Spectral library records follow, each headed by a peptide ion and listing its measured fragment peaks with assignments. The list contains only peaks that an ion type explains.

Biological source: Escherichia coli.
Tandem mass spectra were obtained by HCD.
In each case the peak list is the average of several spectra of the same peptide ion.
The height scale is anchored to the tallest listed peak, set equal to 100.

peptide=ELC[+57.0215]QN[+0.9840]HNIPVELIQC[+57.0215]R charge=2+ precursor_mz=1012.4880
158.092, 3 <y1-NH3>
175.119, 13 <y1>
197.128, 4 <PV internal>
215.139, 8 <a2>
225.123, 3 <b2-H2O>
242.150, 2 <IQ internal>
243.134, 4 <b2>
252.109, 6 <HN internal>
318.123, 4 <y2-NH3>
326.171, 6 <PVE internal>
335.149, 6 <y2>
365.193, 3 <HNI internal>
367.136, 7 <N[+0.9840]HN internal>
385.154, 7 <b3-H2O>
403.165, 5 <b3>
404.123, 3 <C[+57.0215]QN[+0.9840] internal>
446.182, 4 <y3-NH3>
463.208, 11 <y3>
480.220, 4 <N[+0.9840]HNI internal>
541.183, 3 <C[+57.0215]QN[+0.9840]H internal>
576.292, 7 <y4>
689.375, 12 <y5>
689.866, 5 <y11^2>
755.313, 5 <a6>
765.297, 6 <b6-H2O>
783.308, 10 <b6>
818.419, 8 <y6>
869.362, 3 <a7>
879.340, 9 <b7-H2O>
891.427, 6 <y14^2>
897.352, 14 <b7>
917.487, 4 <y7>
982.443, 5 <a8>
992.427, 8 <b8-H2O>
997.514, 5 <y8-NH3>
1003.481, 18 <parent-H2O^2>
1010.440, 14 <b8>
1014.540, 100 <y8>
1127.624, 16 <y9>
1224.644, 3 <y10-NH3>
1241.668, 25 <y10>
1378.719, 12 <y11>
1493.755, 10 <y12>
Posterior probability: 99%

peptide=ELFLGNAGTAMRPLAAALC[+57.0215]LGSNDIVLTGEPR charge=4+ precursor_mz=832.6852
104.053, 7 <immonium M>
120.081, 55 <immonium F>
133.043, 27 <immonium C(cam)>
171.113, 8 <LG internal>
175.119, 14 <y1>
214.119, 6 <AAA internal>
215.139, 46 <a2>
225.124, 7 <b2-H2O>
230.077, 8 <ND internal>
243.134, 51 <b2>
255.145, 16 <y2-NH3>
258.145, 6 <LGS internal>
272.172, 83 <y2>
317.109, 9 <SND internal>
331.144, 7 <C[+57.0215]LG internal>
372.192, 20 <b3-H2O>
374.131, 16 <GSND internal>
390.203, 32 <b3>
401.214, 6 <y3>
458.236, 50 <y4>
485.276, 5 <b4-H2O>
559.284, 65 <y5>
591.806, 6 <y11-H2O^2>
672.367, 92 <y6>
727.378, 12 <b7-H2O>
728.367, 9 <b7-NH3>
745.386, 6 <b7>
771.436, 100 <y7>
807.427, 8 <b16^2>
834.438, 7 <b17-NH3^2>
842.945, 11 <b17^2>
884.521, 27 <y8>
999.549, 19 <y9>
1113.589, 15 <y10>
1182.606, 10 <y11-H2O>
1200.622, 13 <y11>
1239.639, 7 <y12-H2O>
1240.623, 10 <y12-NH3>
1257.644, 34 <y12>
1261.639, 7 <b12>
1370.728, 10 <y13>
Posterior probability: 99%

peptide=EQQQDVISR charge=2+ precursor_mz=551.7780
101.072, 36 <immonium Q>
102.055, 21 <a1>
175.119, 43 <y1>
240.098, 100 <b2-H2O>
241.082, 12 <b2-NH3>
245.125, 9 <y2-NH3>
257.125, 19 <QQ internal>
258.108, 20 <b2>
262.151, 85 <y2>
368.157, 36 <b3-H2O>
375.235, 82 <y3>
414.222, 34 <y7-H2O^2>
474.304, 55 <y4>
478.252, 11 <y8-H2O^2>
589.330, 81 <y5>
611.242, 13 <b5-H2O>
700.363, 19 <y6-NH3>
717.389, 75 <y6>
827.437, 12 <y7-H2O>
828.423, 31 <y7-NH3>
845.447, 78 <y7>
Posterior probability: 99%